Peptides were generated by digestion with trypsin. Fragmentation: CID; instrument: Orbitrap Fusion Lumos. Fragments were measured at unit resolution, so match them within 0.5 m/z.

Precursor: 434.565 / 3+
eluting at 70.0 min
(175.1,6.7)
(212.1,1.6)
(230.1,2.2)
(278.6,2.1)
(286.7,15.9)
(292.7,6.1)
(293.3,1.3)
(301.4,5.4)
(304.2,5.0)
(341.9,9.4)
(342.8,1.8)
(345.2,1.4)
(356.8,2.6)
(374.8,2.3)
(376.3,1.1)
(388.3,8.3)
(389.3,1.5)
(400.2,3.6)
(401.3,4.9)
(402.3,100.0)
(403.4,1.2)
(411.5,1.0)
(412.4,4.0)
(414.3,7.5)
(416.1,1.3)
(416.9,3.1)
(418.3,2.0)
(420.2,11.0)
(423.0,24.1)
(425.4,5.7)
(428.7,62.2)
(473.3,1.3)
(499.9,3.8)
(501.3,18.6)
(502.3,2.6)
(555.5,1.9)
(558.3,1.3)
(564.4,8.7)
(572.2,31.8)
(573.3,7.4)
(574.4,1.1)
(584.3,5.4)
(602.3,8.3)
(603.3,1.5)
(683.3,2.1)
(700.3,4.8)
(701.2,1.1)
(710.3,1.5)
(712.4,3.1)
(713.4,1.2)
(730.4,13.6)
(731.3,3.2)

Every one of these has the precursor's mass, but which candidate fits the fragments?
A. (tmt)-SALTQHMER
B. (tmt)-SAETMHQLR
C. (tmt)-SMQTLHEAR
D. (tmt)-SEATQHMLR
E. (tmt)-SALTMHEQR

Answer: A
In terms of matched b and y ions, the counts are 12 for A, 5 for B, 3 for C, 5 for D and 8 for E.

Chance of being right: 99%
Fragment ions:
| m/z | ion |
|---|---|
| 428.7 | precursor-H2O^3 |
| 572.2 | y4 |
| 501.3 | b3 |
| 286.7 | y4^2 |
| 730.4 | b5 |
| 564.4 | b8^2 |
| 388.3 | b2 |
| 602.3 | b4 |
| 573.3 | y4 13C |
| 175.1 | y1 |
| 292.7 | b4-H2O^2 |
| 304.2 | y2 |
| 401.3 | y6^2 |
| 700.3 | y5 |
| 499.9 | b7^2 |
| 731.3 | b5 13C |
| 712.4 | b5-H2O |
| 356.8 | b5-H2O^2 |
| 502.3 | b3 13C |
| 683.3 | y5-NH3 |
| 389.3 | b2 13C |
| 603.3 | b4 13C |
| 701.2 | y5 13C |